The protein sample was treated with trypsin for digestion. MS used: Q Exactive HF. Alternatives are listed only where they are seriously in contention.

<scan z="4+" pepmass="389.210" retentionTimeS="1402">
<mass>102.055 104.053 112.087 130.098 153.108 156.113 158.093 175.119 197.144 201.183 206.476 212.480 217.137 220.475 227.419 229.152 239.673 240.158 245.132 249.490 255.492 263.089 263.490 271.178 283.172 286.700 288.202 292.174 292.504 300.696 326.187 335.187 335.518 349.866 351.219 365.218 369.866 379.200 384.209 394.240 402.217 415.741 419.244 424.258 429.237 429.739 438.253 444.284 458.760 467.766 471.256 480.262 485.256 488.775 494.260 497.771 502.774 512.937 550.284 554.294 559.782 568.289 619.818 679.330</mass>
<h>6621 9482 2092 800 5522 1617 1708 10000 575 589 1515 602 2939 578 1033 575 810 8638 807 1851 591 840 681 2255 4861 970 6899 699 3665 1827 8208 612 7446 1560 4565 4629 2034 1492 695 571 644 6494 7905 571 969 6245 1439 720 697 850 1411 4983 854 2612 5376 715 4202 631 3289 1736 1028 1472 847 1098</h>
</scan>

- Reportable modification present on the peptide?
  Yes. Reportable: an iTRAQ 8-plex tag on the N-terminus.

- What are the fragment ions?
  [(102.055, "imm. E"), (104.053, "imm. M"), (112.087, "imm. R-NH3"), (158.093, "y1-NH3"), (175.119, "y1"), (206.476, "b2+++"), (217.137, "int. MI-CO"), (245.132, "int. MI"), (249.490, "b3+++"), (263.089, "int. MM"), (271.178, "y2-NH3"), (288.202, "y2"), (292.504, "b4+++"), (300.696, "b2-NH3++"), (335.518, "b5+++"), (365.218, "b3-NH3++"), (379.200, "b6+++"), (402.217, "y3-NH3"), (419.244, "y3"), (429.739, "b4-NH3++"), (438.253, "b4++"), (494.260, "b5-NH3++"), (502.774, "b5++"), (550.284, "y4"), (559.782, "b6-NH3++"), (568.289, "b6++"), (679.330, "y5")]

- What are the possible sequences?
  (itraq8)-RREEEMMIR, very high

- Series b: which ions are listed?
  b2, b3, b4, b5 and b6.

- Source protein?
  Splicing factor proline and glutamine rich (SFPQ, A0A452FS13), residues 577 to 585 (other genes whose proteins hold it: 1).

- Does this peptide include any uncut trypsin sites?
  Uncut after R1 and R2; total 2.